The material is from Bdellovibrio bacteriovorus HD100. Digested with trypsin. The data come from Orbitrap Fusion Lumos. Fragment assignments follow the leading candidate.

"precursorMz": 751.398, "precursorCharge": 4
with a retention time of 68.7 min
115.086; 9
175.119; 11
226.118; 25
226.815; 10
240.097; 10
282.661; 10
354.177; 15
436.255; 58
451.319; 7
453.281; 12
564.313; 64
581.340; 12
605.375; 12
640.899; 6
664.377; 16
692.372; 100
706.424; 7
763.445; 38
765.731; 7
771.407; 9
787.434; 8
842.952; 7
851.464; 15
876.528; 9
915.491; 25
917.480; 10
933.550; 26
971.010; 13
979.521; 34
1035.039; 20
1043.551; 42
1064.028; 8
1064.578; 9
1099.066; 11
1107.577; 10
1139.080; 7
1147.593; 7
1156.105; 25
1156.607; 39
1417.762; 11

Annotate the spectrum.
175.119: y(1); 226.118: int(QP); 354.177: int(QQP); 436.255: b(1); 564.313: b(2); 605.375: y(5); 664.377: a(3); 692.372: b(3); 706.424: y(6); 763.445: y(7); 771.407: b(4)-H2O; 787.434: y(14)^2; 842.952: y(15)-NH3^2; 851.464: y(15)^2; 876.528: y(8); 915.491: y(16)^2; 917.480: b(5); 933.550: y(9); 971.010: y(17)-NH3^2; 979.521: y(17)^2; 1035.039: y(18)-NH3^2; 1043.551: y(18)^2; 1064.028: b(15)^2; 1099.066: y(19)-NH3^2; 1107.577: y(19)^2; 1147.593: y(20)-NH3^2; 1156.105: y(20)^2; 1156.607: y(20)^2 iso1; 1417.762: y(13)

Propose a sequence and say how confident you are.
(+304.21)-MQQPQQQQQRPQQMGLGTGFIIR
Assignment confidence: 99%
Next best: nothing close

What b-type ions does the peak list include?
b1, b2, b3, b5 and b15.

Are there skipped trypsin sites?
No.

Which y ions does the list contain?
y1, y5, y6, y7, y8, y9, y13, y14, y15, y16, y17, y18, y19 and y20.

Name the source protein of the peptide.
Probable periplasmic serine endoprotease DegP-like (algY, Q6MJH7), residues 84 to 106.